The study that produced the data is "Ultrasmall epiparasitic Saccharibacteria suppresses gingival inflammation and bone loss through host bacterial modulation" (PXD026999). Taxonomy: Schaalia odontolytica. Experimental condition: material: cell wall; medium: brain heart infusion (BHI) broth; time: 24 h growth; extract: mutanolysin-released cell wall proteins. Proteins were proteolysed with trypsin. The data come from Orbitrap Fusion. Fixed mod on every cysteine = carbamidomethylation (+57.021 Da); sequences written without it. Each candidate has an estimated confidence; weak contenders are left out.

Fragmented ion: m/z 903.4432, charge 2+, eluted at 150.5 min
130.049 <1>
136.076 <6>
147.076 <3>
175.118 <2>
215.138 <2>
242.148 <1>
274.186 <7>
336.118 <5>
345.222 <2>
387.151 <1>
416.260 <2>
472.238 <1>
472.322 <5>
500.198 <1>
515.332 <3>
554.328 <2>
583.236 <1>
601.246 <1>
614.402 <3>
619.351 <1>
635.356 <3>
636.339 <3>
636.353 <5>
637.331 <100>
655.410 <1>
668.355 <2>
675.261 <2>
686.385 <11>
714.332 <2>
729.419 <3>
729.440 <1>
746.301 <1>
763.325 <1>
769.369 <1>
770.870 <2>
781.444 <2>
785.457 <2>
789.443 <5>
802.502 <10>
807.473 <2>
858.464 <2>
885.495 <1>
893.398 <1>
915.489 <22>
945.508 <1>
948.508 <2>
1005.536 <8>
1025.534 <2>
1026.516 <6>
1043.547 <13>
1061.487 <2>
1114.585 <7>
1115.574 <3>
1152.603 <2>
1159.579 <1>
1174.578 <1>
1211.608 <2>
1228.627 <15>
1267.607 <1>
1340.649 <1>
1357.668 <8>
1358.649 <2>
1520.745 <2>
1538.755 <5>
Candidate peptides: {"GDYLENAQGEDVVAGIR": "very likely, 90%"}
Molecular formula: C76H120N22O29
Bond coverage: 13 of 16
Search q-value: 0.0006
Precursor neutral mass: 1804.872 Da
Specificity: one end was not made by the enzyme
Peaks accounted for: 136.076 [immonium Y], 175.118 [y1], 242.148 [int AGI], 336.118 [b3], 345.222 [y3], 416.260 [y4], 515.332 [y5], 614.402 [y6], 675.261 [b6-17], 729.419 [y7], 746.301 [b7-17], 763.325 [b7], 858.464 [y8], 915.489 [y9], 1025.534 [y10-18], 1026.516 [y10-17], 1043.547 [y10], 1114.585 [y11], 1211.608 [y12-17], 1228.627 [y12], 1340.649 [y13-17], 1357.668 [y13]